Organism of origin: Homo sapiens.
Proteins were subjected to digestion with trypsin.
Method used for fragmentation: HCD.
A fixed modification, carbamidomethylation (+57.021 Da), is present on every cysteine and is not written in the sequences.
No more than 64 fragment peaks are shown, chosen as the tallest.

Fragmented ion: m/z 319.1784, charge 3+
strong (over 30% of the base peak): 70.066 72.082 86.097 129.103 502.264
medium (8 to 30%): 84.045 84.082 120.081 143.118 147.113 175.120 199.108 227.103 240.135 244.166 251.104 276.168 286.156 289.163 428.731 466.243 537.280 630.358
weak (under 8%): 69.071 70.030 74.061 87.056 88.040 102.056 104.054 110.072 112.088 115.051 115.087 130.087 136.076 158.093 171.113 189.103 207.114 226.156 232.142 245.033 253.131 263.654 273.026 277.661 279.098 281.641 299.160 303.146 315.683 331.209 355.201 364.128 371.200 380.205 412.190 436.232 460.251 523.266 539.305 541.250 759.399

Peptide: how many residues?
Number of residues: 8.

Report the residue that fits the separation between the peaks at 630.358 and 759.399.
gap=129.041; residue=glutamate (E); residue mass=129.043

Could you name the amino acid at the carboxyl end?
R, arginine.

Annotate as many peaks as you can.
y1 +R at 175.120 | y2 +T at 276.168 | y4 +PE at 502.264 | y5 +K at 630.358 | y5^2+ at 315.683 | y6 +E at 759.399 | y6^2+ at 380.205 | y7^2+ +P at 428.731 | y7^3+ at 286.156 | y1-NH3 at 158.093 | y6-H2O^2+ at 371.200 | int. PEK at 355.201 | imm. P at 70.066 | imm. V at 72.082 | imm. T at 74.061 | imm. E-H2O at 84.045 | imm. K-NH3 at 84.082 | imm. E at 102.056 | imm. R-NH3 at 112.088

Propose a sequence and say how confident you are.
VPEKPETR
Est. probability: 99%